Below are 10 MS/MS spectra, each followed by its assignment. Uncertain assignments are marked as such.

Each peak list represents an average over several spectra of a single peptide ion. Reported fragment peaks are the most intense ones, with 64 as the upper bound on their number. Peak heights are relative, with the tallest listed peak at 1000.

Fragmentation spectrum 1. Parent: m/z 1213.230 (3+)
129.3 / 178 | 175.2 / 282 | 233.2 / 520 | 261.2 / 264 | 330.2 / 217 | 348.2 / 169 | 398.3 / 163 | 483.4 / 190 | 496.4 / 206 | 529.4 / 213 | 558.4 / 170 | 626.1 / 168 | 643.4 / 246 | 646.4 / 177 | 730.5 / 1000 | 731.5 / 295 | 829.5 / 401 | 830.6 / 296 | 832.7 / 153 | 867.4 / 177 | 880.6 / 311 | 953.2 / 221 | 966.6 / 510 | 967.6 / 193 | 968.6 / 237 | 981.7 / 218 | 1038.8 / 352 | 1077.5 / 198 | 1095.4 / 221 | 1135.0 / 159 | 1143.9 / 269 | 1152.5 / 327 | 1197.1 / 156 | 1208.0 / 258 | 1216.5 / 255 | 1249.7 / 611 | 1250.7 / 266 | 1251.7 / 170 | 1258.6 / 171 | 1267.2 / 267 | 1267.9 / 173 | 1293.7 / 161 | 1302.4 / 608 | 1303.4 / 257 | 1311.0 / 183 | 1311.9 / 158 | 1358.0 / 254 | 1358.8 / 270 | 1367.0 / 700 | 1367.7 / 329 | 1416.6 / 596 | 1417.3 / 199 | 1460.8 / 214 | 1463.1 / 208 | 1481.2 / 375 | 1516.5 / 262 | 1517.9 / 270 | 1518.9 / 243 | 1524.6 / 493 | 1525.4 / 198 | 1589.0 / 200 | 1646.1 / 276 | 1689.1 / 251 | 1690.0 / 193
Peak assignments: 175.2 y1 +R, 496.4 y4 +SYA, 643.4 y5 +F, 730.5 y6 +S, 829.5 y7 +V, 966.6 y8 +H, 1249.7 y10 +PW, 1460.8 y12 +PN, 1517.9 y13 +G, 880.6 y15(2+) +NQ, 981.7 y17(2+) +AM, 1038.8 y18(2+) +N[+0.9840], 1095.4 y19(2+) +L, 1216.5 y21(2+) +QN, 1267.2 y22(2+) +T, 1302.4 y23(2+) +A, 1367.0 y24(2+) +E, 1416.6 y25(2+) +V, 1481.2 y26(2+) +E, 1524.6 y27(2+) +S, 1589.0 y28(2+) +Q, 1646.1 y30(2+) +GG, 261.2 b2 +FL, 348.2 b3 +S, 1293.7 y23-H2O(2+), 330.2 b3-H2O, 233.2 a2, 1152.5 y20(2+) or y9, 731.5 y6 isotope, 967.6 y8 isotope, 1250.7 y10 isotope, 1518.9 y13 isotope
Likeliest peptide: FLSGGQSEVEATQNLN[+0.9840]AMNQGPNPWHVSFSYAR (about even); else FLSGGQSEVEATQNLNAMN[+0.9840]QGPNPWHVSFSYAR (less likely); else FLSGGQSEVEATQNLNAMNQ[+0.9840]GPNPWHVSFSYAR (less likely); else FLSGGQSEVEATQN[+0.9840]LNAMNQGPNPWHVSFSYAR (less likely)
These differ only in where the modification sits.

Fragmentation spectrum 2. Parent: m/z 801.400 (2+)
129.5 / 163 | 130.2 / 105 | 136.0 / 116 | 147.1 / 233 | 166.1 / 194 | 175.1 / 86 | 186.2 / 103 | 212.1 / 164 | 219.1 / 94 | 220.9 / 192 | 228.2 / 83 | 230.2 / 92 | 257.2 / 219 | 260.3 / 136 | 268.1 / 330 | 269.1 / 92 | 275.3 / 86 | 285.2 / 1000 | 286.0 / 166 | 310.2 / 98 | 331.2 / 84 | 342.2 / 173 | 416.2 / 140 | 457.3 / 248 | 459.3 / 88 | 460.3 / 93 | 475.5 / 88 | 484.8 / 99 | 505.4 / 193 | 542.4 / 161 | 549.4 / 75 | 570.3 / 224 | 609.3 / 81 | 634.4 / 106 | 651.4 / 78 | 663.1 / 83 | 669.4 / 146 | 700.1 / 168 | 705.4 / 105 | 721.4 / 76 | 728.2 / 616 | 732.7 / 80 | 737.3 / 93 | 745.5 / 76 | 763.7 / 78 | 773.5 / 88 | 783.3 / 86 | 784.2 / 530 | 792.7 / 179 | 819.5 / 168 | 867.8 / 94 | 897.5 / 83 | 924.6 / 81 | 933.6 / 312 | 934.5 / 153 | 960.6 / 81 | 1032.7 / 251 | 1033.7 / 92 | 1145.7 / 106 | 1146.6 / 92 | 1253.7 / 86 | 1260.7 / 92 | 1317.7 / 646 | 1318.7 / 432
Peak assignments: 147.1 y1 +K, 260.3 y2 +I, 331.2 y3 +A, 505.4 y5 +SS, 634.4 y6 +E, 705.4 y7 +A, 819.5 y8 +N, 933.6 y9 +N, 1032.7 y10 +V, 1145.7 y11 +I, 1260.7 y12 +D, 1317.7 y13 +G, 728.2 y14(2+) +H, 285.2 b2 +FH, 342.2 b3 +G, 457.3 b4 +D, 570.3 b5 +I, 669.4 b6 +V, 783.3 b7 +N, 897.5 b8 +N, 484.8 b9(2+) +A, 549.4 b10(2+) +E, 130.2 y1-NH3, 651.4 b6-H2O, 1253.7 b12-H2O, 257.2 a2, 542.4 a5, 792.7 prec-H2O(2+), 934.5 y9 isotope, 1033.7 y10 isotope, 1146.6 y11 isotope, 1318.7 y13 isotope
Likeliest peptide: FHGDIVNNAESSAIK (almost certain)
PTMs: none
Matched intensity: 62%
Residues the ladder does not order: none

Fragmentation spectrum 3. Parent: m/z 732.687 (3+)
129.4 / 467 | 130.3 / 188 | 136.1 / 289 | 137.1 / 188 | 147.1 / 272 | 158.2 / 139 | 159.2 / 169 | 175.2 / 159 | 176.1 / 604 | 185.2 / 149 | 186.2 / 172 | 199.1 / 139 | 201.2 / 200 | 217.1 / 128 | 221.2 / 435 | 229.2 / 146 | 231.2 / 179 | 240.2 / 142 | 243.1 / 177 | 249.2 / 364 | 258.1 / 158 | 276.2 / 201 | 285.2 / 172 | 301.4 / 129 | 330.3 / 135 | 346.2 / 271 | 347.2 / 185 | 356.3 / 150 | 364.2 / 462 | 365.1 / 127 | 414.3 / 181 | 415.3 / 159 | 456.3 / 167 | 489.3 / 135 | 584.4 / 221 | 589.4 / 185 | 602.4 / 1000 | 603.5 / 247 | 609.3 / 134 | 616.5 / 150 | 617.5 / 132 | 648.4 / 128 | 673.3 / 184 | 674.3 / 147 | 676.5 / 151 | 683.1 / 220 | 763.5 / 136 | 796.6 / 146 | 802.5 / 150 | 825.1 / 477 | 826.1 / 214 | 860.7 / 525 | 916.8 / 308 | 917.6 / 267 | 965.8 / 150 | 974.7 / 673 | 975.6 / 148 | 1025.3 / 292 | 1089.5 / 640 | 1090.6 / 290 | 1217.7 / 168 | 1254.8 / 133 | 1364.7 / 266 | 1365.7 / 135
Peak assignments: 147.1 y1 +K, 276.2 y2 +E, 602.4 y6, 673.3 y7 +A, 802.5 y8 +E, 1089.5 y11 +GDD, 1217.7 y12 +K, 609.3 y12(2+), 1364.7 y13 +F, 683.1 y13(2+), 796.6 y15(2+) +NI, 825.1 y16(2+) +G, 860.7 y17(2+) +A, 974.7 y19(2+) +DL, 1025.3 y20(2+) +T, 249.2 b2 +FT, 364.2 b3 +D, 330.3 y3-NH3, 584.4 y6-H2O, 231.2 b2-H2O, 346.2 b3-H2O, 221.2 a2, 916.8 y18(2+) or b18-H2O(2+), 365.1 b3 isotope, 603.5 y6 isotope, 1090.6 y11 isotope, 1365.7 y13 isotope
Likeliest peptide: FTDLAGNIFKGDDEAPGTAEK (almost certain)
PTMs: none
Matched intensity: 56%
Residues the ladder does not order: N7-I8, G11-D13, P16-A19

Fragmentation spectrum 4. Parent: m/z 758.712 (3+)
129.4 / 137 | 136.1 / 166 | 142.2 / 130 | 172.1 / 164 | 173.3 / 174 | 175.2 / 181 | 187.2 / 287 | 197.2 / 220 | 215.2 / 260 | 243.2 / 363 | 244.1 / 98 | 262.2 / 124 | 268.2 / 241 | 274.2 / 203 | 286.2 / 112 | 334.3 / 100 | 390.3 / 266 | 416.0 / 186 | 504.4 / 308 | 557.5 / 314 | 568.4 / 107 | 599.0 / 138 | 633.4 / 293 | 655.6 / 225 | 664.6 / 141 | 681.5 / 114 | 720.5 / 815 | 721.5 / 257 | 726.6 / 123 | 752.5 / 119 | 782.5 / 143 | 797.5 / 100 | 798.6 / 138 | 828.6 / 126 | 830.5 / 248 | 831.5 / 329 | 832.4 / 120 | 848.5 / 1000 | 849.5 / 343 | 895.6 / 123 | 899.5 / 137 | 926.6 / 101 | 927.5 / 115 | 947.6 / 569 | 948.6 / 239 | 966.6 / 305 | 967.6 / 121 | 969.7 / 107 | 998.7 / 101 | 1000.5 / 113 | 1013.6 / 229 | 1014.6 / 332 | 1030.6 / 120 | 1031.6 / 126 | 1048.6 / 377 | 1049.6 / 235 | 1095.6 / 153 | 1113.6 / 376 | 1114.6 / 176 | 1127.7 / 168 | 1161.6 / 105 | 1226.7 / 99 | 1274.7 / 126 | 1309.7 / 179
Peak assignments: 175.2 y1 +R, 262.2 y2 +S, 390.3 y3 +Q, 504.4 y4 +N, 633.4 y5 +E, 720.5 y6 +S, 848.5 y7 +Q, 947.6 y8 +V, 1048.6 y9 +T, 1161.6 y10 +I, 215.2 b2 +IT, 286.2 b3 +A, 782.5 b7, 895.6 b8 +L, 966.6 b9 +A, 1113.6 b10 +M[+15.9949], 557.5 b10(2+), 1226.7 b11 +I, 664.6 b12(2+) +T, 830.5 y7-H2O, 831.5 y7-NH3, 1031.6 y9-NH3, 197.2 b2-H2O, 268.2 b3-H2O, 1095.6 b10-H2O, 1309.7 b12-H2O, 187.2 a2, 1030.6 y18(2+) or y9-H2O, 721.5 y6 isotope, 832.4 y7-NH3 isotope, 849.5 y7 isotope, 967.6 b9 isotope, 1049.6 y9 isotope, 1114.6 b10 isotope
Likeliest peptide: ITALMDHLAM[+15.9949]ITVQSENQSR (highly likely)
PTMs: oxidation on M10
Matched intensity: 66%
Residues the ladder does not order: I1-T2, L4-H7

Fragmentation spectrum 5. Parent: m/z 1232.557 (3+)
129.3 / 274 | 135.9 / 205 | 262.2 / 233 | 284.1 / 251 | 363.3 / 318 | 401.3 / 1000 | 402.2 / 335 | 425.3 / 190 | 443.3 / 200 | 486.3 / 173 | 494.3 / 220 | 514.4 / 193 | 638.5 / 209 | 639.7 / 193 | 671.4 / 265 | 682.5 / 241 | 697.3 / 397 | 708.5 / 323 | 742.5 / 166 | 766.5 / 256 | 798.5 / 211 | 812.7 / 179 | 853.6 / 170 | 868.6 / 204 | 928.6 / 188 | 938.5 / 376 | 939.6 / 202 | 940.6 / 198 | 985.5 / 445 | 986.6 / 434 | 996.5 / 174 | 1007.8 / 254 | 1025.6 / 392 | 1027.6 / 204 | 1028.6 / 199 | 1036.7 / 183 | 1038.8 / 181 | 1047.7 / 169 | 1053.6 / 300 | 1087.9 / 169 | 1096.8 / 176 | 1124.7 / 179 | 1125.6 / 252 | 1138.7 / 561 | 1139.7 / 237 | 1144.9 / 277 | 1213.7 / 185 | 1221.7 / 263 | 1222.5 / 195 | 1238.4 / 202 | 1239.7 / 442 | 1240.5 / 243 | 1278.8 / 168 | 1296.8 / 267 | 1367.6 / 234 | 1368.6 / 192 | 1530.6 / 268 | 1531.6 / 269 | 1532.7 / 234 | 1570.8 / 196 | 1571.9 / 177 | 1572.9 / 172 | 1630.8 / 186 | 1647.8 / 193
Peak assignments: 363.3 y3 +SEK, 494.3 y4 +M, 638.5 y6 +GS, 766.5 y7 +Q, 938.5 y9 +GD, 1053.6 y10 +D, 1124.7 y11 +A, 1239.7 y12 +N[+0.9840], 1368.6 y13 +E, 1630.8 y15 +VY, 708.5 b6, 1025.6 b9 +TSE, 1138.7 b10 +I, 1296.8 b12 +TG, 697.3 b13(2+) +P, 812.7 b15(2+) +MV, 129.3 y1-H2O, 868.6 a8, 1221.7 b11-H2O or y12-H2O, 939.6 y9 isotope, 1139.7 b10 isotope, 1240.5 y12 isotope
Likeliest peptide: HTLQEVTSEITGPMVVEDVVYEN[+0.9840]ADGDQGSMSEK (almost certain)
PTMs: deamidation on N23
Matched intensity: 38%
Residues the ladder does not order: H1-V6, T7-E9, T11-G12, M14-V15, V16-V19, V20-Y21, G26-D27, G29-S30, S32-K34

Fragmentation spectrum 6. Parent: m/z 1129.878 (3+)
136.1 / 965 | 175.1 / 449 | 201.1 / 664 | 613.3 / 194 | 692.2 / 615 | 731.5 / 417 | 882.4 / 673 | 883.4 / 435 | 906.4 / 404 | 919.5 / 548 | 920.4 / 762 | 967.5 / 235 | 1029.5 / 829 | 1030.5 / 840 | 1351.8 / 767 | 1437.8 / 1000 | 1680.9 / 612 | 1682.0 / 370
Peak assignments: 175.1 y1 +R, 692.2 y6, 920.4 y8 +ID, 1437.8 y13, 882.4 b10, 1029.5 b11 +F, 919.5 b19(2+), 883.4 b10 isotope
Likeliest peptide: GDGHGNSEGAFLPSLAEVVISLSTEIDSDVESR (about even)

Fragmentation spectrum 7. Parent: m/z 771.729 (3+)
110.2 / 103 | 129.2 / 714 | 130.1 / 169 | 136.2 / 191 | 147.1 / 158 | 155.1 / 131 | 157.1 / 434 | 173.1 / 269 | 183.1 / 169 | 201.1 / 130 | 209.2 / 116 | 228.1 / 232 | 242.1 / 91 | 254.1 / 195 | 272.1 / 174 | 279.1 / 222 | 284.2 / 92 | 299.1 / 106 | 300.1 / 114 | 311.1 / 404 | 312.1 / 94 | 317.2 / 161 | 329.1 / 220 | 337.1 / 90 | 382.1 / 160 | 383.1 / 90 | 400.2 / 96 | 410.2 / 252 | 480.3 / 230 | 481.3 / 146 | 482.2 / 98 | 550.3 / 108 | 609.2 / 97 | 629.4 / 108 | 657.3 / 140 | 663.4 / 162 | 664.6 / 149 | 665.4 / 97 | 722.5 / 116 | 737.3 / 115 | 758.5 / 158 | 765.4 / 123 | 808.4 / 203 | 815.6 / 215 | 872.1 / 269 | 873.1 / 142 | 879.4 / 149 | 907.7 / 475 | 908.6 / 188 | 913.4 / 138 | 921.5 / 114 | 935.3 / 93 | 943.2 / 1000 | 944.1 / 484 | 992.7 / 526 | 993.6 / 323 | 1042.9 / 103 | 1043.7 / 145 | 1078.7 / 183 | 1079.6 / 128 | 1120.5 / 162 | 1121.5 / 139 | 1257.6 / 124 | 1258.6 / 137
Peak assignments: 147.1 y1 +K, 317.2 y3 +GI, 480.3 y4 +Y, 609.2 y5 +E, 737.3 y6 +Q, 808.4 y7 +A, 921.5 y8 +L, 992.7 y9 +A, 1258.6 y11 +HQ[+0.9840], 758.5 y14(2+) +ADA, 907.7 y17(2+) +ALD, 943.2 y18(2+) +A, 1043.7 y20(2+) +TV, 157.1 b2 +GV, 228.1 b3 +A, 329.1 b4 +T, 311.1 b4-H2O, 410.2 b5-H2O, 129.2 a2 or y1-H2O, 136.2 immonium Y, 993.6 y9 isotope
Likeliest peptide: GVATVAALDADAHQ[+0.9840]ALAQEYGIK (almost certain)
PTMs: deamidation on Q14
Matched intensity: 50%
Residues the ladder does not order: G1-V2, A7-D9, A10-A12, H13-Q14, G21-I22

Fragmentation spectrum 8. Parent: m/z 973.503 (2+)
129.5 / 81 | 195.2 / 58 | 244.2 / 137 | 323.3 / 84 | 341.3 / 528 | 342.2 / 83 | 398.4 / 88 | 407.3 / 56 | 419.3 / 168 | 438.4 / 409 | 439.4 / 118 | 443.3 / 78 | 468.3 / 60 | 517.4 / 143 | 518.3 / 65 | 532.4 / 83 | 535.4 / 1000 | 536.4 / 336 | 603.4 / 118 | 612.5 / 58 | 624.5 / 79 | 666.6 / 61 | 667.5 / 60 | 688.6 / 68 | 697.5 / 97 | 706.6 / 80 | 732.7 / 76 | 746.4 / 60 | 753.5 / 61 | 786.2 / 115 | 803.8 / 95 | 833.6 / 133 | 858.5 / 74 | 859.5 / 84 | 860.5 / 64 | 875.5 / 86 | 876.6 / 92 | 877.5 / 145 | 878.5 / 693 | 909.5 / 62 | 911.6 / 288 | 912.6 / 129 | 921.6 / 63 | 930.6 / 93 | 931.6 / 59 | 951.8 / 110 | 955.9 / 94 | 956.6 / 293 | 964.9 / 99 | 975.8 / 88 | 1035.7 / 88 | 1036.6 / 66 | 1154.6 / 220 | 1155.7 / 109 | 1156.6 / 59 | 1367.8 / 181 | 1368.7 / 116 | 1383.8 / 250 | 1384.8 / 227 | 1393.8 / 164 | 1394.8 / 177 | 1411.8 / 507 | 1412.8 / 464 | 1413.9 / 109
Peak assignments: 244.2 y2 +PK, 341.3 y3 +P, 438.4 y4 +P, 535.4 y5 +P, 1035.7 y10, 398.4 b3 +IQR, 624.5 b5 +PE, 911.6 b8 +ASE, 612.5 b11(2+) +PSQ, 1411.8 b13 +ST, 323.3 y3-H2O, 517.4 y5-H2O, 833.6 y8-H2O, 921.6 y9-NH3, 1393.8 b13-H2O, 1394.8 b13-NH3, 1383.8 a13, 964.9 prec-H2O(2+), 439.4 y4 isotope, 536.4 y5 isotope, 912.6 b8 isotope, 1036.6 y10 isotope, 1412.8 b13 isotope
Likeliest peptide: IQRPEASEPSQSTPPPPK (highly likely)
PTMs: none
Matched intensity: 54%
Residues the ladder does not order: I1-R3, P4-E5, A6-E8, P9-Q11, S12-T13, P17-K18

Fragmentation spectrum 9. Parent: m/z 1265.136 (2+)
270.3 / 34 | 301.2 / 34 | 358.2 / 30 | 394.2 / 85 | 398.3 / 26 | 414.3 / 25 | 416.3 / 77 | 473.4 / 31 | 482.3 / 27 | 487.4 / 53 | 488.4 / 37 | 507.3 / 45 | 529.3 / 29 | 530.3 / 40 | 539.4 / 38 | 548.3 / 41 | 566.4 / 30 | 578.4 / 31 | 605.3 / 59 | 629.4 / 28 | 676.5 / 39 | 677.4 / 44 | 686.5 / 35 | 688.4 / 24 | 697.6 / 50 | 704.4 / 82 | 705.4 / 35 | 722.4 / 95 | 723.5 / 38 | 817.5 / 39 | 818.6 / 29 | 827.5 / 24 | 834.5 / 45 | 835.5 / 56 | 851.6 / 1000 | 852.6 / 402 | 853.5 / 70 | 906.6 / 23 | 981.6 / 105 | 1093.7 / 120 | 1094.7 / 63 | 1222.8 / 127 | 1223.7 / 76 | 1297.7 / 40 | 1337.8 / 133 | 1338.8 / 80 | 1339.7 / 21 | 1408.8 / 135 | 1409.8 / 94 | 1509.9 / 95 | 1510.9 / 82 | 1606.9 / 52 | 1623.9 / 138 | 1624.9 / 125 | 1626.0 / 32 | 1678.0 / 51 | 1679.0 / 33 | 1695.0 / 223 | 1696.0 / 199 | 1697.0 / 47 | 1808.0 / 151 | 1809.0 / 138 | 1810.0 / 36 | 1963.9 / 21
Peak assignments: 416.3 y4, 487.4 y5 +A, 697.6 y7 +PL, 851.6 y9 +PG, 1093.7 y11 +LE, 1222.8 y12 +E, 1337.8 y13 +D, 1408.8 y14 +A, 1509.9 y15 +T, 1623.9 y16 +N, 1695.0 y17 +A, 1808.0 y18 +I, 394.2 b3 +FMD, 566.4 b5 +AT, 722.4 b7 +GV, 835.5 b8 +I, 906.6 b9 +A, 398.3 y4-H2O, 834.5 y9-NH3, 1606.9 y16-NH3, 1678.0 y17-NH3, 548.3 b5-H2O, 605.3 b6-H2O, 704.4 b7-H2O, 817.5 b8-H2O, 705.4 b7-H2O isotope, 723.5 b7 isotope, 852.6 y9 isotope, 1094.7 y11 isotope, 1223.7 y12 isotope, 1338.8 y13 isotope, 1409.8 y14 isotope, 1510.9 y15 isotope, 1624.9 y16 isotope, 1696.0 y17 isotope, 1809.0 y18 isotope
Likeliest peptide: FMDATGVIANTADELEPGPLAAVAR (almost certain)
PTMs: none
Matched intensity: 81%
Residues the ladder does not order: F1-D3, A4-T5, G6-V7, L15-E16, P17-G18, P19-L20, A22-R25

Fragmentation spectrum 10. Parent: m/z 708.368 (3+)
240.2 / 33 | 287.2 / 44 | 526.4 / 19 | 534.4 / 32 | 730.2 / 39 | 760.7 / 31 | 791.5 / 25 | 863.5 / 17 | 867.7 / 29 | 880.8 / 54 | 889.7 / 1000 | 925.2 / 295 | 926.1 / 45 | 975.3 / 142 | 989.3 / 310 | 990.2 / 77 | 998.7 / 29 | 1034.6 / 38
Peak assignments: 791.5 y8, 975.3 y10 +IA, 534.4 b4, 889.7 b16(2+), 925.2 b17(2+) +A, 989.3 b18(2+) +Q, 287.2 b2-NH3, 1034.6 b8-NH3
Likeliest peptide: FRTELTRFPIAGSADDAQK (highly likely)
PTMs: none
Matched intensity: 83%
Residues the ladder does not order: F1-E4, L5-P9, I10-A11, G12-D16

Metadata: The origin of the sample is Zea mays. The method of fragmentation was HCD. Low-resolution MS/MS; allow 0.5 m/z on fragment masses.